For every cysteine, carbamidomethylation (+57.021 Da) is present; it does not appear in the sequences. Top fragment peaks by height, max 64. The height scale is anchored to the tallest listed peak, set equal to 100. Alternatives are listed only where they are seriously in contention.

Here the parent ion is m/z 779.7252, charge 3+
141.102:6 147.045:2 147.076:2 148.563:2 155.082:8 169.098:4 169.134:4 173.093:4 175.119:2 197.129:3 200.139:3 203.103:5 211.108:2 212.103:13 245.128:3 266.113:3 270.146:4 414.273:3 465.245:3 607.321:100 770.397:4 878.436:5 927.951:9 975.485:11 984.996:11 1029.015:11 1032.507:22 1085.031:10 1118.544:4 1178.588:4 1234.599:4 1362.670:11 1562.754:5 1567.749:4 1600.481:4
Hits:
- APNSIMRPFYQGPVGDPATYR	high
Monoisotopic mass: 2336.1372 Da | Backbone bonds with an ion: 8 of 20 | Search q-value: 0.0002 | Source protein: Matrix metalloproteinase-25 (Mmp25, Q3U435) | Residues: 300-320 | Measured neutral mass: 2336.154 Da | Stretches of unproven order: A1-P2, N3-I5, M6-R7, P8-Q11, V14-D16, P17-Y20
Peak annotations: y1 +R at 175.119 | y5 at 607.321 | y8 +VGD at 878.436 | y9 +P at 975.485 | y10 +G at 1032.507 | y14 at 1567.749 | y16^2 +MR at 927.951 | y19^2 +NSI at 1085.031 | b2 +AP at 169.098 | b7 at 770.397 | b12 at 1362.670 | b3-NH3 at 266.113 | b5-H2O at 465.245 | a2 at 141.102 | GP internal at 155.082 | PV-CO internal at 169.134 | AT internal at 173.093 | PV internal at 197.129 | PN internal at 212.103 | PF internal at 245.128 | PAT internal at 270.146

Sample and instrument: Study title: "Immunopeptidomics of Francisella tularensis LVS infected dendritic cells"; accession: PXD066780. Keep in mind that nobody digested this sample with a protease before measuring it. Instrument for these spectra: Q Exactive.